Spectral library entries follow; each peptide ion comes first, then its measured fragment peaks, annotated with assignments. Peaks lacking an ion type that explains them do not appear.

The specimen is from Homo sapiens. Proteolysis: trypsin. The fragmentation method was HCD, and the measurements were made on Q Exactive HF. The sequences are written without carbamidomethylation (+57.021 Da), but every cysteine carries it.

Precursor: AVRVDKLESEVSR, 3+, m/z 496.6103
143.118	22	a2
175.119	35	y1
262.151	20	y2
382.743	38	b7-H2O 2+
391.748	46	b7 2+
490.939	22	precursor-NH3 3+
541.308	57	b5
577.295	100	y5
669.406	67	b6
706.336	78	y6
Chance of being right: 99%

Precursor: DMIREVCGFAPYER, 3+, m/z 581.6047
120.081	68	imm(F)
133.043	8	imm(C(cam))
136.076	11	imm(Y)
175.119	15	y1
218.059	4	int(CG)
219.080	19	a2
233.128	5	int(PY-CO)
247.075	6	b2
261.125	4	int(PY)
282.642	26	y4 2+
304.162	4	y2
318.161	6	y5 2+
467.221	17	y3
547.253	9	y4-NH3
564.278	100	y4
617.303	5	y5-H2O
635.315	40	y5
645.301	11	b5
692.330	7	y11 2+
716.374	8	a6
744.377	19	b6
748.872	31	y12 2+
782.381	8	y6
839.404	25	y7
904.410	5	b7
961.425	45	b8
999.432	8	y8
1080.499	10	y9-H2O
1108.498	13	b9
1151.535	8	a10
1179.531	5	b10
Chance of being right: 99%

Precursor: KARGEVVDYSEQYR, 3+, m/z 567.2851
136.076	65	imm(Y)
158.092	5	y1-NH3
175.119	17	y1
215.101	7	int(VD)
223.108	4	int(YS-CO)
251.103	23	int(YS)
263.143	6	b5-NH3 2+
271.656	6	b5 2+
279.096	4	int(DY)
312.677	7	b6-NH3 2+
321.155	3	y2-NH3
321.191	25	b6 2+
338.184	11	y2
370.724	23	b7 2+
419.725	15	b8-NH3 2+
423.192	4	y6 2+
428.238	36	b8 2+
449.214	6	y3-NH3
466.241	29	y3
509.771	8	b9 2+
525.277	8	b5-NH3
542.305	19	b5
561.614	5	precursor-NH3 3+
577.274	6	y4-H2O
595.283	46	y4
613.377	16	a6
624.348	14	b6-NH3
641.373	47	b6
664.300	5	y5-H2O
682.316	100	y5
712.444	8	a7
740.443	16	b7
786.375	8	y13 2+
838.436	8	b8-NH3
845.379	58	y6
855.470	43	b8
960.406	80	y7
1059.479	7	y8
Chance of being right: 99%

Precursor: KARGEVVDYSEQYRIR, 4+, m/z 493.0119
136.076	13	imm(Y)
175.120	10	y1
215.101	2	int(VD)
217.081	2	int(SE)
233.092	2	int(YS-H2O)
251.103	12	int(YS)
263.143	15	b5-NH3 2+
271.656	5	b5 2+
279.097	2	int(DY)
288.204	2	y2
312.678	9	b6-NH3 2+
321.192	7	b6 2+
368.217	9	y5 2+
370.725	5	b7 2+
414.208	4	int(ARGE)
419.726	6	b8-NH3 2+
427.274	3	y3-NH3
428.236	5	b8 2+
432.738	4	y6 2+
476.255	30	y7 2+
488.755	19	precursor-NH3 4+
489.007	19	precursor-NH3 4+ M+1
525.278	22	b5-NH3
542.306	9	b5
548.778	3	y8-H2O 2+
549.278	3	y8-NH3 2+
557.786	65	y8 2+
590.339	5	y4-NH3
606.300	4	y9-H2O 2+
606.788	5	y9-NH3 2+
613.376	5	a6
614.314	30	y15 3+
615.300	100	y9 2+
624.345	25	b6-NH3
641.374	16	b6
664.836	24	y10 2+
718.398	4	y5-NH3
723.415	2	b7-NH3
838.441	4	b8-NH3
934.470	6	y7-NH3
Chance of being right: 99%

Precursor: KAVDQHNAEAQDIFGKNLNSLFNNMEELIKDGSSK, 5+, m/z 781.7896
378.196	29	y4
397.200	55	b7 2+
414.237	27	b4
432.719	42	b8 2+
493.227	43	y5
497.244	71	b9 2+
532.758	32	b10 2+
596.788	41	b11 2+
621.320	54	y6
645.787	20	b12-NH3 2+
654.305	100	b12 2+
710.843	33	b13 2+
732.855	35	y13 2+
734.400	40	y7
778.386	47	precursor-NH3 5+
778.583	36	precursor-NH3 5+ M+1
806.387	42	y14 2+
812.894	20	b15 2+
829.092	21	y22 3+
847.484	26	y8
905.117	21	y24 3+
906.447	34	y16 2+
971.478	21	y26 3+
976.536	57	y9
1011.478	20	y18-NH3 2+
1077.019	20	y19 2+
1105.573	74	y10
1236.601	26	y11
1464.713	22	y13
Chance of being right: 99%